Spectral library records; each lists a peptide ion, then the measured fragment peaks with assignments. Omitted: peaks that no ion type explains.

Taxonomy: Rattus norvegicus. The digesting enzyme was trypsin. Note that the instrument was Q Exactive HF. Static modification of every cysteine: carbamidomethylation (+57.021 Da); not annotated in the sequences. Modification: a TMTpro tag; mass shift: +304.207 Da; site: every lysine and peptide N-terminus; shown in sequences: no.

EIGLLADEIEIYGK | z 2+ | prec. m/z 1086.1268
* 136.0757   8 Y immonium
* 305.2143   22 cleaved tag
* 406.2619   12 a1
* 434.2568   86 b1
* 451.3196   42 y1
* 508.3413   70 y2
* 519.3458   11 a2
* 547.3409   47 b2
* 604.3625   48 b3
* 671.4045   100 y3
* 689.4513   25 a4
* 717.4467   83 b4
* 784.4880   45 y4
* 830.5300   75 b5
* 895.5213   6 y5-18
* 901.5674   19 b6
* 913.5304   16 y5
* 1016.5943   62 b7
* 1026.6155   23 y6
* 1117.6490   6 a8
* 1137.6510   8 y7-18
* 1145.6376   67 b8
* 1155.6582   31 y7
P(correct): 0.99